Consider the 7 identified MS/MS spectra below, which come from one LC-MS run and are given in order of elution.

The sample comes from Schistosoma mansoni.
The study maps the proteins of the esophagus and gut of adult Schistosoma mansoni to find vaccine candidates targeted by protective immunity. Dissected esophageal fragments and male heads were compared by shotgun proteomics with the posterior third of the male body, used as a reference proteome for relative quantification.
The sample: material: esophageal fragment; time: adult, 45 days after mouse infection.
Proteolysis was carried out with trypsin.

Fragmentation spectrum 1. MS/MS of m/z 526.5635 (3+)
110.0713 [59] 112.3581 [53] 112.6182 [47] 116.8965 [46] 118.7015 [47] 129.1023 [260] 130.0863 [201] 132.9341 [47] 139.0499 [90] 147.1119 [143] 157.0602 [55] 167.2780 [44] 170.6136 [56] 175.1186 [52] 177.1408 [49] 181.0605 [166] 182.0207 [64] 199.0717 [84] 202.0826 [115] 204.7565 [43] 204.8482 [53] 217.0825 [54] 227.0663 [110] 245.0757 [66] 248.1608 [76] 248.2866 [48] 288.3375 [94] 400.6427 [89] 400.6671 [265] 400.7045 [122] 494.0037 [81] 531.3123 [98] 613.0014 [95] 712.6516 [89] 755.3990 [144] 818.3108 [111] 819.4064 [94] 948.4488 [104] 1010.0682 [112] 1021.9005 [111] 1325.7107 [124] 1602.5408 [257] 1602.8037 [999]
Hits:
1. EDSNSPESHM[+15.9949]TVTK (90%)
Assigned peaks:
110.0713 Imm-H
129.1023 y1-H2O+
130.0863 y1-NH3+
147.1119 y1+
217.0825 a2+
227.0663 b2-H2O+
245.0757 b2+
248.1608 y2+
531.3123 y5-CH4SO+
819.4064 y7+
948.4488 y8+

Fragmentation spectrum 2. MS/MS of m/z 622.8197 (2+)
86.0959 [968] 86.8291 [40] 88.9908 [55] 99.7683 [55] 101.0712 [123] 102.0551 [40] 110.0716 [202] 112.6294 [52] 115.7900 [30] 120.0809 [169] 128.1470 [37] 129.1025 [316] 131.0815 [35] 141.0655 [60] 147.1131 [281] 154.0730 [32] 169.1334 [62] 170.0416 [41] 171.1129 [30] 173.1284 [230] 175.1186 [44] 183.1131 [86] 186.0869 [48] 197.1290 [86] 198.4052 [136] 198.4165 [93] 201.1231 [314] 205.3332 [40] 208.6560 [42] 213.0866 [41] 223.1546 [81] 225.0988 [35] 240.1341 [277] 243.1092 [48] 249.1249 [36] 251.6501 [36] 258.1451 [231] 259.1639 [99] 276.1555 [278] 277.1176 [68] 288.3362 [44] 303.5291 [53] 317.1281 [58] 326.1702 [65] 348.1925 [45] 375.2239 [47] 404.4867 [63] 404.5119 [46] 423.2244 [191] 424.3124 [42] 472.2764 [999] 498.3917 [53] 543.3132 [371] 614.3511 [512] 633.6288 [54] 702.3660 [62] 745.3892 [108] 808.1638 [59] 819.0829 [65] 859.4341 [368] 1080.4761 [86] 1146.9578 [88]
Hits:
1. LSGQNMAAPVEK (99%)
Assigned peaks:
86.0959 Imm-L/I
101.0712 Imm-Q
102.0551 Imm-E
129.1025 y1-H2O+
147.1131 y1+
169.1334 PV-CO internal
173.1284 a2+
183.1131 b2-H2O+
186.0869 GQ internal
197.1290 PV internal
201.1231 b2+
240.1341 b3-H2O+
243.1092 QN internal
258.1451 b3+
276.1555 y2+
317.1281 NMA internal
326.1702 PVE internal
375.2239 y3+
472.2764 y4+
543.3132 y5+
614.3511 y6+
745.3892 y7+
859.4341 y8+

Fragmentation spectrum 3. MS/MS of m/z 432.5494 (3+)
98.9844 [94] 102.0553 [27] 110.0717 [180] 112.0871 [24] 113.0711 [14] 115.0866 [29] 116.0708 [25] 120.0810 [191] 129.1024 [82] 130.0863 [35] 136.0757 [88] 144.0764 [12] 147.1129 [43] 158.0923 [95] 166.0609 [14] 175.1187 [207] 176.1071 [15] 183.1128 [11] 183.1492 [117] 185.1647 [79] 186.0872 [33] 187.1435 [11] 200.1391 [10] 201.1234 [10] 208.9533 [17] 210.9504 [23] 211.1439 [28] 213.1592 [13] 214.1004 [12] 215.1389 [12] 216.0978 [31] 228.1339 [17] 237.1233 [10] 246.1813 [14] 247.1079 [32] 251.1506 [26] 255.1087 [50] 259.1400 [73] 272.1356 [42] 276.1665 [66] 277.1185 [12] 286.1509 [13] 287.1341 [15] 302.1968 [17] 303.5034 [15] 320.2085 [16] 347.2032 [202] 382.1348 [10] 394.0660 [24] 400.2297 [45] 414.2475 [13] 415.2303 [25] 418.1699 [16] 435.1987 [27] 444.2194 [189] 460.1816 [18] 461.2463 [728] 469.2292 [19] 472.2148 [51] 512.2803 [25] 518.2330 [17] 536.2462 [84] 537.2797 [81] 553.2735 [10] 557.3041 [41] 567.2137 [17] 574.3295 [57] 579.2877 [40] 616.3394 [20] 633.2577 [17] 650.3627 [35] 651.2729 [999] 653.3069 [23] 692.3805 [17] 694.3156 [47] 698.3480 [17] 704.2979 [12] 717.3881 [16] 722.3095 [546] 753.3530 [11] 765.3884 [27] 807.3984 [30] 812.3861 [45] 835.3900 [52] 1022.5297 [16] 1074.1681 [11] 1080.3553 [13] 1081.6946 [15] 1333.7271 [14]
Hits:
1. DRYTDALNATR (99%)
Assigned peaks:
112.0871 Imm-R-NH3
136.0757 Imm-Y
158.0923 y1-NH3+
175.1187 y1+
186.0872 NA internal
200.1391 LN-CO internal
228.1339 LN internal
255.1087 b2-NH3+
259.1400 y2-NH3+
272.1356 b2+
276.1665 y2+
287.1341 NAT internal
347.2032 y3+
418.1699 b3-NH3+
435.1987 b3+
444.2194 y4-NH3+
461.2463 y4+
518.2330 b4-H2O+
536.2462 b4+
557.3041 y5-NH3+
574.3295 y5+
633.2577 b5-H2O+
651.2729 b5+
694.3156 a6+
704.2979 b6-H2O+
722.3095 b6+
807.3984 a7+
835.3900 b7+
Apparently also in the isolation window: NEIHPIPLNADHEVK/4 at m/z 432.23, with y1+ 147.1129, y2+ 246.1813, y4+ 512.2803, y6+ 698.3480, y7+ 812.3861, y9+ 1022.5297

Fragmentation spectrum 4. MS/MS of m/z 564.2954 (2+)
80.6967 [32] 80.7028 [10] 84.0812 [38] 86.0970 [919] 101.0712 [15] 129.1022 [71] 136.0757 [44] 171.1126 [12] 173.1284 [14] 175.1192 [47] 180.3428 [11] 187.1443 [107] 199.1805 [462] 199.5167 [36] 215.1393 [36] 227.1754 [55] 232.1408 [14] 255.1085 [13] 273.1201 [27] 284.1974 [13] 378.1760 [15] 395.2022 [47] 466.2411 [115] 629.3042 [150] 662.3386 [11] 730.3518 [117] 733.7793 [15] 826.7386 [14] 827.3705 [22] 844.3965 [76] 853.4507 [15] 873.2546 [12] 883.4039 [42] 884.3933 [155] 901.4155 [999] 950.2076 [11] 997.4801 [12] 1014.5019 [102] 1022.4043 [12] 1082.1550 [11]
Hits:
1. LIGNTYAYGR (99%)
Assigned peaks:
86.0970 Imm-L/I
136.0757 Imm-Y
171.1126 IG internal
175.1192 y1+
199.1805 a2+
227.1754 b2+
232.1408 y2+
255.1085 GNT-H2O internal
273.1201 GNT internal
284.1974 b3+
378.1760 y3-NH3+
395.2022 y3+
466.2411 y4+
629.3042 y5+
730.3518 y6+
827.3705 y7-NH3+
844.3965 y7+
883.4039 y8-H2O+
884.3933 y8-NH3+
901.4155 y8+
997.4801 y9-NH3+
1014.5019 y9+

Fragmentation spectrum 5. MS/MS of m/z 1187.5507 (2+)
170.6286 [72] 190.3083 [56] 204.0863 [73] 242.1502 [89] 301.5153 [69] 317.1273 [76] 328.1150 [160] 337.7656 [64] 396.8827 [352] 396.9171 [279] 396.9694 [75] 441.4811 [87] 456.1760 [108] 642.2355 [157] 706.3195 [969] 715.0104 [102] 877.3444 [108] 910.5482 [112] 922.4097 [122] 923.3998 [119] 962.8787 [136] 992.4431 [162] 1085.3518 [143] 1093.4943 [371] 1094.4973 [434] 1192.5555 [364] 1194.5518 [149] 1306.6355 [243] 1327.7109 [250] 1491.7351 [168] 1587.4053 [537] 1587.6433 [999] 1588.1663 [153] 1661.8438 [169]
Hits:
1. IQPDDQGEWIVTATNPAGSC[+57.0215]SK (90%)
Assigned peaks:
242.1502 b2+
328.1150 PDD internal
456.1760 QPDD internal
642.2355 PDDQGE internal
706.3195 y7+
992.4431 y10+
1093.4943 y11+
1094.4973 y11+ isotope
1192.5555 y12+
1491.7351 y14+

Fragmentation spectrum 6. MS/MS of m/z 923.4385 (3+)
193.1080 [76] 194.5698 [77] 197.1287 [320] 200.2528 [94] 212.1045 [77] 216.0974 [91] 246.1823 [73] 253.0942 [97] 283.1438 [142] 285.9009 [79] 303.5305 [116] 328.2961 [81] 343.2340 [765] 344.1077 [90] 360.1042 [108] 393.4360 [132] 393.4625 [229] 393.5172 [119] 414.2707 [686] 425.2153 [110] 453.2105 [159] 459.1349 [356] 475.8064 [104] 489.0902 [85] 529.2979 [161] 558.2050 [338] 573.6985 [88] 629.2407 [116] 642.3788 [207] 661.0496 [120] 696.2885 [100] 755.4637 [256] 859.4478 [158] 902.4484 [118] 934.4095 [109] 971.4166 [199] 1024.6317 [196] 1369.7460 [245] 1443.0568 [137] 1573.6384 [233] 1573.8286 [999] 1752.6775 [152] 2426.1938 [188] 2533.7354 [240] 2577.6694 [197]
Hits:
1. SIDHENFQC[+57.0215]HMTEDGVLILDAPVK (90%)
Assigned peaks:
246.1823 y2+
343.2340 y3+
414.2707 y4+
425.2153 a4+
453.2105 b4+
475.8064 y9-NH3++
529.2979 y5+
642.3788 y6+
696.2885 b6+
755.4637 y7+
971.4166 b8+
1024.6317 y10+
1369.7460 y13+

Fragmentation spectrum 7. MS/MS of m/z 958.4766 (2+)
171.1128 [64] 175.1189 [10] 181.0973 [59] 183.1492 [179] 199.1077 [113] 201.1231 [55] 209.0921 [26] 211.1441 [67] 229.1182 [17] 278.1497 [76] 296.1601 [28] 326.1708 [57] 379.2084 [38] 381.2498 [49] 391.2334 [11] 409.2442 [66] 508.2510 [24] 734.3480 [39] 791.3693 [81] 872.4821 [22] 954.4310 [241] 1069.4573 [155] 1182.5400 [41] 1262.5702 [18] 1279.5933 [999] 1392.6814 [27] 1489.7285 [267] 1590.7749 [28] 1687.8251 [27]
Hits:
1. DIPTPIPIDYGPEEGFR (99%)
Assigned peaks:
171.1128 PT-CO internal
175.1189 y1+
181.0973 PT-H2O internal
183.1492 IP-CO internal
199.1077 PT internal
201.1231 a2+
211.1441 IP internal
229.1182 b2+
278.1497 PTP-H2O internal
296.1601 PTP internal
326.1708 b3+
379.2084 y3+
409.2442 IPTP internal
508.2510 y4+
734.3480 y6+
791.3693 y7+
954.4310 y8+
1069.4573 y9+
1182.5400 y10+
1262.5702 y11-NH3+
1279.5933 y11+
1392.6814 y12+
1489.7285 y13+
1590.7749 y14+
1687.8251 y15+